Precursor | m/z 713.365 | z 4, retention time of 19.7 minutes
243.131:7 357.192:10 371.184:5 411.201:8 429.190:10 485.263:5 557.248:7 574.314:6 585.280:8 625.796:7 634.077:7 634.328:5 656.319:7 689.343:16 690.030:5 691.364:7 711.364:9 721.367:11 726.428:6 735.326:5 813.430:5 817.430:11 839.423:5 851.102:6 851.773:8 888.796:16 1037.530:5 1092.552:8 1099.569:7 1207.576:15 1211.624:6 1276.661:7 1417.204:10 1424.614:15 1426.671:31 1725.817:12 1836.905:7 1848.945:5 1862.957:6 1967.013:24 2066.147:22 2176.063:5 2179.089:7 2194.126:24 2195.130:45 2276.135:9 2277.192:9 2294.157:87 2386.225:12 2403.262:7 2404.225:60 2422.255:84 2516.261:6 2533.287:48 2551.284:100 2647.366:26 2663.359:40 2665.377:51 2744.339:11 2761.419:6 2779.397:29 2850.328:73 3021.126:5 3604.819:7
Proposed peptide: ADLEQVEVLQKKFDDFQKDLKANE
Confidence: 0.99
Close rivals: none
Mods: none
Intensity explained: 62%
Backbone bonds with an ion: 14 of 23
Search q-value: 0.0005
Measured neutral mass: 2849.431 Da
Residues the ladder does not order: E7-V8, L9-Q10, F13-D14, F16-Q17, L20-E24
Explained peaks:
243.131 7 internal LE
357.192 10 ?
371.184 5 internal LEQ
411.201 8 ?
429.190 10 b4
485.263 5 internal QKDL
557.248 7 b5
574.314 6 y5
585.280 8 ?
625.796 7 ?
634.077 7 ?
634.328 5 ?
656.319 7 b6
689.343 16 y6
690.030 5 ?
691.364 7 b12 2+
711.364 9 ?
721.367 11 b18 3+
726.428 6 ?
735.326 5 y12 2+
813.430 5 b14-H2O 2+
817.430 11 y7
839.423 5 ?
851.102 6 y21 3+
851.773 8 ?
888.796 16 y22 3+
1037.530 5 ?
1092.552 8 y9
1099.569 7 ?
1207.576 15 y10
1211.624 6 y20 2+
1276.661 7 ?
1417.204 10 ?
1424.614 15 ?
1426.671 31 ?
1725.817 12 y14
1836.905 7 y15-NH3
1848.945 5 ?
1862.957 6 ?
1967.013 24 y16
2066.147 22 ?
2176.063 5 ?
2179.089 7 ?
2194.126 24 ?
2195.130 45 y18
2276.135 9 y19-H2O
2277.192 9 b19
2294.157 87 y19
2386.225 12 ?
2403.262 7 ?
2404.225 60 y20-H2O
2422.255 84 y20
2516.261 6 ?
2533.287 48 y21-H2O
2551.284 100 y21
2647.366 26 y22-NH3
2663.359 40 ?
2665.377 51 ?
2744.339 11 ?
2761.419 6 y23-H2O
2779.397 29 y23
2850.328 73 ?
3021.126 5 ?
3604.819 7 ?

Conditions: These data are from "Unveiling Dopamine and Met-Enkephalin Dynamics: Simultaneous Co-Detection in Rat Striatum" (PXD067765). Species sampled: Rattus norvegicus. Data were acquired on peptides that had not been treated with a protease. Instrument = timsTOF Pro 2.